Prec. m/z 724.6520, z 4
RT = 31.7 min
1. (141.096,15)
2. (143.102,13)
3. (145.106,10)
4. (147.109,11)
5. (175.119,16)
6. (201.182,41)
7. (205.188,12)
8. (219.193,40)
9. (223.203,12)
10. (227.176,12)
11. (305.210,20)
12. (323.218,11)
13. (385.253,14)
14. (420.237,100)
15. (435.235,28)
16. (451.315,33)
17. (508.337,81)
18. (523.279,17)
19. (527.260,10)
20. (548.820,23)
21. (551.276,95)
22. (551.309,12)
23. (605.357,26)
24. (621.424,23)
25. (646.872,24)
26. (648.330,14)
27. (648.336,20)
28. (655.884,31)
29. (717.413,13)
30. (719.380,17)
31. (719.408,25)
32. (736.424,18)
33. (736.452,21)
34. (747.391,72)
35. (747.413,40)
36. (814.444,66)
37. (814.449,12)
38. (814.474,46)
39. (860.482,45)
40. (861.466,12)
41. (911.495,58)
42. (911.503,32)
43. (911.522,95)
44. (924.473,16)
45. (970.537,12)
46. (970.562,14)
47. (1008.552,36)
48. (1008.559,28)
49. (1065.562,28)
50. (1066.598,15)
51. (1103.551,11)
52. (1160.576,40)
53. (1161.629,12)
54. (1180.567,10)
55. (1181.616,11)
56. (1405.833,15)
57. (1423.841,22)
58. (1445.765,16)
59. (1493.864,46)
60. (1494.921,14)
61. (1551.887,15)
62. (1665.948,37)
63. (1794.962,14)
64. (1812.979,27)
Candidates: {"(+304.21)-K(+304.21)TEEITLAGNM(+15.99)LSFDIGK(+304.21)": "99%"}
Chemical formula: C107[13C]21H215N30[15N]3O39S | Calculated mass: 2894.6191 Da | Mass error: -13.9 ppm | Bond coverage: 13 of 17 | Observed mass: 2894.579 Da
Fragment assignments:
305.210: intact tag
451.315: y1
508.337: y2
548.820: b4²⁺
605.357: b5²⁺
621.424: y3
646.872: b6-H2O²⁺
655.884: b6²⁺
719.408: y4-NH3
736.452: y4
970.562: y6
1066.598: y7-NH3
1405.833: b7-H2O
1423.841: b7
1494.921: b8
1551.887: b9
1665.948: b10
1794.962: b11-H2O
1812.979: b11

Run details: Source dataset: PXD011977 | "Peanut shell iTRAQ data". The material is from Arachis hypogaea. Conditions of this sample: run type: fraction series; material: shell; extract: high-pH reversed-phase peptide fraction; itraq channels: mixed treatment conditions. Proteins were subjected to digestion with trypsin. Spectra from TripleTOF 5600.